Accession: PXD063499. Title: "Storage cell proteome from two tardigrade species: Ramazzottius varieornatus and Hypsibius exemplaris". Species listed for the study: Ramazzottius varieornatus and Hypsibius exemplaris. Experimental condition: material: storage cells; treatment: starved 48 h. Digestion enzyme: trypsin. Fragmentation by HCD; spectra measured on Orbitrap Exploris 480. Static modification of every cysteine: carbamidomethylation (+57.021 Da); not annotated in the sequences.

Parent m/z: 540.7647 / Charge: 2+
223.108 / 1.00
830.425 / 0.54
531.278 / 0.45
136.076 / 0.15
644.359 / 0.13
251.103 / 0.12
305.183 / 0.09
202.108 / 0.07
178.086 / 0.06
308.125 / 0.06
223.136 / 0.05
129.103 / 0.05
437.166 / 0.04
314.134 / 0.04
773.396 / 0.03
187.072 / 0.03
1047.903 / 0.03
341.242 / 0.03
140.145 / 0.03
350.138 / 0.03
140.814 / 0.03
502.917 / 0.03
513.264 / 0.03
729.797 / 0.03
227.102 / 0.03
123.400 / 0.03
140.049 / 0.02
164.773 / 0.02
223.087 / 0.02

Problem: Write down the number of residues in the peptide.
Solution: Peptide length = 10 residues.

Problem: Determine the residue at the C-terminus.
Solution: Lysine, i.e. K.

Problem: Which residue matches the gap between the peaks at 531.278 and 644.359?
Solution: The gap is 113.081, which matches leucine or isoleucine (L/I), residue mass 113.084.

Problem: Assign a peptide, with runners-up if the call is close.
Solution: SYGEIPESAK
Confidence in the match: very high

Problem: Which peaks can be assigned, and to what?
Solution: y3 = 305.18; y5 = 531.28; y6 = 644.36; y7 = 773.40; y8 = 830.43; b2 = 251.10; b3 = 308.13; b4 = 437.17; y1-H2O = 129.10; y5-H2O = 513.26; a2 = 223.11; internal GE = 187.07; internal PE = 227.10; internal PES = 314.13; internal YGE = 350.14; imm Y = 136.08

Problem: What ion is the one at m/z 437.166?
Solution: m/z 437.166: b4, the first 4 residues (SYGE), charge 1+.

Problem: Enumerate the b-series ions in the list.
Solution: b2, b3 and b4.